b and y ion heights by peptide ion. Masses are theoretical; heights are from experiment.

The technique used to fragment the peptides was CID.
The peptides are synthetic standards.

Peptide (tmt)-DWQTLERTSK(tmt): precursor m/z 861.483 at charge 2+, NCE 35
345.197/40 = b1,376.276/20 = y1
463.308/20 = y2,531.276/20 = b2
564.355/30 = y3,659.335/40 = b3
689.388/999 = y9++,720.457/110 = y4
760.383/20 = b4,849.499/10 = y5
873.467/20 = b5,962.583/20 = y6
1002.509/80 = b6,1063.631/40 = y7
1158.610/20 = b7,1191.689/20 = y8
1346.690/10 = b9,1377.769/60 = y9

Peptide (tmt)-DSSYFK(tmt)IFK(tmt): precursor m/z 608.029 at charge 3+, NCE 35
345.197/220 = b1,376.276/240 = y1
432.229/70 = b2,497.347/210 = y4++
519.261/80 = b3,523.344/470 = y2
570.881/230 = y5++,593.829/509 = b6++
636.428/509 = y3,650.371/380 = b7++
652.413/170 = y6++,682.325/110 = b4
695.929/220 = y7++,723.905/330 = b8++
739.445/999 = y8++,829.393/120 = b5
993.686/20 = y4,1140.755/10 = y5
1186.651/10 = b6,1299.735/10 = b7

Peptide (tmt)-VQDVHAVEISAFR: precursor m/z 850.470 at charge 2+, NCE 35
329.239/110 = b1,393.224/20 = y3
440.248/110 = b6++,446.748/20 = y8++
457.297/120 = b2,480.257/60 = y4
489.782/40 = b7++,515.277/20 = y9++
554.303/210 = b8++,564.812/10 = y10++
572.324/999 = b3,593.341/270 = y5
610.845/70 = b9++,622.325/30 = y11++
654.361/40 = b10++,671.393/270 = b4
686.354/30 = y12++,689.880/20 = b11++
722.383/130 = y6,763.414/40 = b12++
808.451/220 = b5,821.452/270 = y7
879.489/160 = b6,892.489/230 = y8
978.557/140 = b7,1029.548/420 = y9
1107.600/230 = b8,1128.616/839 = y10
1220.684/80 = b9,1243.643/150 = y11
1307.716/20 = b10,1371.702/230 = y12
1378.753/10 = b11,1525.821/80 = b12

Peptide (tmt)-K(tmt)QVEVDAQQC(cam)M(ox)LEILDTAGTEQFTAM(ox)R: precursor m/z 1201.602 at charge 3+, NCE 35
393.191/44 = y3,472.302/22 = b4++
494.239/67 = y4,521.837/44 = b5++
579.350/244 = b6++,587.428/44 = b1
641.308/67 = y5,678.898/67 = b8++
715.487/44 = b2,742.927/111 = b9++
769.366/111 = y6,814.555/67 = b3
822.943/133 = b10++,896.460/222 = b11++
898.409/133 = y7,906.446/44 = y16++
943.598/89 = b4,953.002/222 = b12++
999.456/155 = y8,1017.524/866 = b13++
1042.666/266 = b5,1056.478/555 = y9
1059.979/155 = y18++,1074.066/999 = b14++
1124.008/44 = y19++,1127.515/377 = y10
1130.608/644 = b15++,1157.693/400 = b6
1188.037/289 = y20++,1223.556/22 = y21++
1228.730/488 = b7,1238.645/178 = b17++
1274.164/377 = b18++,1281.069/67 = y22++
1302.674/178 = b19++,1330.604/44 = y23++
1343.590/511 = y12,1353.198/111 = b20++
1356.789/133 = b8,1395.125/22 = y24++
1417.719/200 = b21++,1456.674/533 = y13
1481.749/178 = b22++,1484.847/111 = b9
1508.688/44 = y26++,1555.283/133 = b23++
1569.758/200 = y14,1605.807/111 = b24++
1641.325/89 = b25++,1644.878/44 = b10
1698.800/133 = y15,1714.843/44 = b26++
1811.884/44 = y16

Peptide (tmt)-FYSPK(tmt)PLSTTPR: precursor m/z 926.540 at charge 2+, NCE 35
272.172/40 = y2,373.219/50 = y3
377.239/500 = b1,386.222/40 = y7++
474.267/40 = y4,540.302/480 = b2
561.299/90 = y5,613.377/410 = y9++
627.334/509 = b3,646.394/90 = b7++
656.893/290 = y10++,674.383/40 = y6
689.910/160 = b8++,724.387/30 = b4
738.425/400 = y11++,740.434/200 = b9++
771.436/699 = y7,790.958/420 = b10++
839.484/150 = b11++,1081.645/529 = b5
1128.694/80 = y8,1225.747/999 = y9
1291.781/120 = b7,1312.779/689 = y10
1378.813/50 = b8,1475.842/460 = y11
1479.861/50 = b9,1580.909/80 = b10
1677.962/60 = b11

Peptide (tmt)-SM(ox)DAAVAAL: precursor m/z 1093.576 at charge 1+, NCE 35
317.202/10 = b1,464.238/20 = b2
515.319/420 = y6,579.265/340 = b3
650.302/160 = b4,721.339/460 = b5
820.407/959 = b6,891.444/949 = b7
962.481/999 = b8

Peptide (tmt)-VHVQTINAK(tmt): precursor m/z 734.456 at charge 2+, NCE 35
329.239/440 = b1,347.216/50 = b4++
376.276/380 = y1,388.247/40 = y5++
447.313/230 = y2,454.282/10 = b6++
466.298/779 = b2,501.811/20 = y7++
511.303/20 = b7++,546.822/80 = b8++
561.356/799 = y3,565.366/699 = b3
570.340/480 = y8++,674.440/380 = y4
693.424/450 = b4,775.488/599 = y5
794.472/180 = b5,903.546/999 = y6
907.556/210 = b6,1002.615/689 = y7
1021.599/200 = b7,1092.636/180 = b8
1139.673/859 = y8

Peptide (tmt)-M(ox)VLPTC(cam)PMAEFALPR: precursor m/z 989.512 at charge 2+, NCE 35
476.274/91 = b2,589.358/272 = b3
603.361/182 = y5,1031.534/91 = y9
1389.665/999 = y12,1502.749/182 = y13
1601.818/91 = y14

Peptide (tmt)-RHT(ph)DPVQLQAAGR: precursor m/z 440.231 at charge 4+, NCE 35
175.119/20 = y1,187.611/20 = y4++
232.140/60 = y2,251.640/40 = y5++
303.178/180 = y3,308.182/110 = y6++
339.169/30 = b6+++,352.676/20 = b3++
372.212/90 = y7++,374.215/490 = y4
381.855/559 = b7+++,386.271/30 = b1
410.189/70 = b4++,419.550/250 = b8+++
421.746/20 = y8++,458.217/20 = y12+++
458.716/50 = b5++,462.236/549 = b9+++
470.272/20 = y9++,485.915/490 = b10+++
502.273/250 = y5,508.250/350 = b6++
509.594/130 = b11+++,523.330/20 = b2
527.786/100 = y10++,528.601/50 = b12+++
572.279/999 = b7++,615.357/110 = y6
628.821/220 = b8++,692.850/110 = b9++
728.369/20 = b10++

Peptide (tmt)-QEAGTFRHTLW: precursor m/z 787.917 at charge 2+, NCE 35
318.181/11 = y2,358.229/266 = b1
419.229/22 = y3,430.232/55 = y6++
487.271/433 = b2,509.267/22 = y8++
510.277/189 = b7++,544.785/22 = y9++
556.288/178 = y4,558.308/211 = b3
578.807/89 = b8++,609.307/67 = y10++
615.330/155 = b4,629.331/322 = b9++
685.873/999 = b10++,712.389/133 = y5
716.378/166 = b5,859.457/122 = y6
863.446/133 = b6,960.505/78 = y7
1017.526/233 = y8,1019.547/266 = b7
1088.564/477 = y9,1156.606/33 = b8
1217.606/289 = y10,1257.654/22 = b9

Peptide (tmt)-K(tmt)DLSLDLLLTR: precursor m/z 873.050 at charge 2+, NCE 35
389.251/20 = y3,502.335/10 = y4
508.331/20 = b5++,565.845/230 = b6++
587.428/90 = b1,615.419/999 = y5
622.387/240 = b7++,678.929/280 = b8++
702.455/490 = b2,730.446/50 = y6
735.471/80 = b9++,785.995/80 = b10++
815.539/50 = b3,843.530/80 = y7
902.571/30 = b4,930.562/60 = y8
1015.655/30 = b5,1043.646/420 = y9
1130.682/879 = b6,1158.673/130 = y10
1243.766/40 = b7,1356.850/60 = b8
1469.934/50 = b9,1570.982/70 = b10

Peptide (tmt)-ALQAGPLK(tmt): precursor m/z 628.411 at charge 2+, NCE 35
301.207/509 = b1,357.739/30 = y5++
376.276/599 = y1,414.291/569 = b2
478.311/10 = y7++,489.360/110 = y2
542.350/999 = b3,586.413/579 = y3
613.387/809 = b4,643.434/889 = y4
670.409/410 = b5,714.471/919 = y5
767.461/70 = b6,842.530/310 = y6
880.545/290 = b7,955.614/460 = y7

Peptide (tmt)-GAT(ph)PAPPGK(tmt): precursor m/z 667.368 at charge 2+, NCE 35
287.192/10 = b1,358.229/20 = b2
376.276/90 = y1,433.297/20 = y2
530.350/30 = y3,539.243/180 = b3
627.403/999 = y4,636.296/70 = b4
698.440/10 = y5,707.333/230 = b5
795.493/989 = y6,958.460/30 = b8

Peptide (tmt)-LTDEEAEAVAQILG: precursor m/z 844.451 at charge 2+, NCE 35
501.303/87 = y5,600.372/43 = y6
671.409/43 = y7,688.371/87 = b4
800.451/999 = y8,817.414/130 = b5
1017.494/87 = b7,1088.531/87 = b8
1187.599/174 = b9,1258.636/87 = b10
1386.695/43 = b11